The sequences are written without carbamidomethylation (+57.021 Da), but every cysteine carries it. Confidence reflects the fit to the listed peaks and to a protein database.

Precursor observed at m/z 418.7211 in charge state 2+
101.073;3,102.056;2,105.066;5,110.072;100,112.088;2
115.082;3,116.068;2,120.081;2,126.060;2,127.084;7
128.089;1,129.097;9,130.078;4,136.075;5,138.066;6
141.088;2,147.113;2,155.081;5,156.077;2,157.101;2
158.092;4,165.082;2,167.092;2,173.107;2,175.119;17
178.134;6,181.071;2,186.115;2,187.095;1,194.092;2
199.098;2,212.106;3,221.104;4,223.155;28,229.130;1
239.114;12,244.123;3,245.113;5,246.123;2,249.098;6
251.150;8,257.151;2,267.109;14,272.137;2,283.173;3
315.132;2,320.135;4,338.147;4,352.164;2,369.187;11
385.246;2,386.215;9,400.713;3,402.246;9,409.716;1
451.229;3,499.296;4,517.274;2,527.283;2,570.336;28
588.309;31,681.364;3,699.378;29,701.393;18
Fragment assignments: 175.119 y1, 386.215 y3, 499.296 y4, 570.336 y5, 699.378 y6, 267.109 b2, 338.147 b3, 451.229 b4, 158.092 y1-17, 272.137 y2-17, 369.187 y3-17, 681.364 y6-18, 249.098 b2-18, 320.135 b3-18, 239.114 a2, 409.716 p-18^2, 102.056 immonium E, 110.072 immonium H, 112.088 immonium R-17
What it could be: {"HEALPNR": "confident"}
Calculated monoisotopic mass: 835.4300 Da; Precursor error: -2.9 ppm; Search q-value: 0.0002

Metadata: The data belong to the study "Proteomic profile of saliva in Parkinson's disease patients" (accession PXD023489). Sample organism: Homo sapiens. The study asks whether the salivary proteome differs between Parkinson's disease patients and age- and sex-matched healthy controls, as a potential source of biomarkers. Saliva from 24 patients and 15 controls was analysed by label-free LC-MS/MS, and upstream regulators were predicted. Sample conditions: material: saliva. Proteolysis: trypsin. Acquisition instrument: Q Exactive.